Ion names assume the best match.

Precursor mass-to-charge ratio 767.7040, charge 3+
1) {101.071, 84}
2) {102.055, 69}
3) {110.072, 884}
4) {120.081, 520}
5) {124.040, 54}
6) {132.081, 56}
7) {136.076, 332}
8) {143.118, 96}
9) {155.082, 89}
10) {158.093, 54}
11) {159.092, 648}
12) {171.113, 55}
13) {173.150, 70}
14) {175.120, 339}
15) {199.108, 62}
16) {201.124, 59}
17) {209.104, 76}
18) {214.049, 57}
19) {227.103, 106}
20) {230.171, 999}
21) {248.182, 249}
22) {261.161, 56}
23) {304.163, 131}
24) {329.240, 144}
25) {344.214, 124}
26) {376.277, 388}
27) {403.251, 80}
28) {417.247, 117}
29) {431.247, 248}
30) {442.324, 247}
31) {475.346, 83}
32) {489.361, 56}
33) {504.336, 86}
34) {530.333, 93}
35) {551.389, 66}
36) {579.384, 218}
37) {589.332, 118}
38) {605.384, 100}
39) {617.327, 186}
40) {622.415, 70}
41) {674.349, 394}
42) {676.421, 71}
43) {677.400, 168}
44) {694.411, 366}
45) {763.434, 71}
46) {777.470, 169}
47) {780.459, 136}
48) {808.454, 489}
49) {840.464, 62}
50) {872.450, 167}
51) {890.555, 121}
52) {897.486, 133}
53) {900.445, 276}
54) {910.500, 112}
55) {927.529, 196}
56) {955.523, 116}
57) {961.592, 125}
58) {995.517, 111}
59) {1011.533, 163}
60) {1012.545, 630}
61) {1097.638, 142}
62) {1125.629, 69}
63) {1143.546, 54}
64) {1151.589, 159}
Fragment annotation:
y1 +R	175.120
y2 +E	304.163
y3 +I	417.247
y4 +L	530.333
y5 +F	677.400
y6 +Y	840.464
y7 +G	897.486
y8 +N	1011.533
b1 +[TMT6plex]-N	344.214
b2 +S	431.247
b3 +W	617.327
b4 +G	674.349
b6 +PQ[Deamidated]	900.445
b8 +WG	1143.546
y1-NH3	158.093
y10-CH4SO	1151.589
a2	403.251
a3	589.332
a6	872.450
immonium E	102.055
immonium F	120.081
immonium Y	136.076
immonium W	159.092
cleaved tag	230.171
Best match: [TMT6plex]-NSWGPQ[Deamidated]WGM[Oxidation]NGYFLIER
How sure: fairly high, 95%
Could also be: none
Modified residues: a TMT 6/10/11-plex tag on the N-terminus, deamidation on Q6 and oxidation on M9 | Molecular formula: C103[13C]4H150N25[15N]O29S | Mass error: +0.6 ppm | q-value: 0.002 | Organism: Homo sapiens | Residues the ladder does not order: P5-Q6, W7-G8

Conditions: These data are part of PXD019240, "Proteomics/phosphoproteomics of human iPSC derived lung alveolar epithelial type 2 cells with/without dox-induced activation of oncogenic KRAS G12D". The sample is from Homo sapiens. Experimental condition: strain: iPSC line with NKX2-1 GFP and SFTPC tdTomato reporters; material: iPSC-derived alveolar epithelial type 2 cells; genotype: doxycycline-inducible KRAS G12D in AAVS1; extract: whole proteome; tmt mix: doxycycline vs vehicle. Peptides were generated by digestion with trypsin. MS instrument: Q Exactive HF-X. Where isotope peaks gave a fragment's charge, it was converted to its singly charged m/z.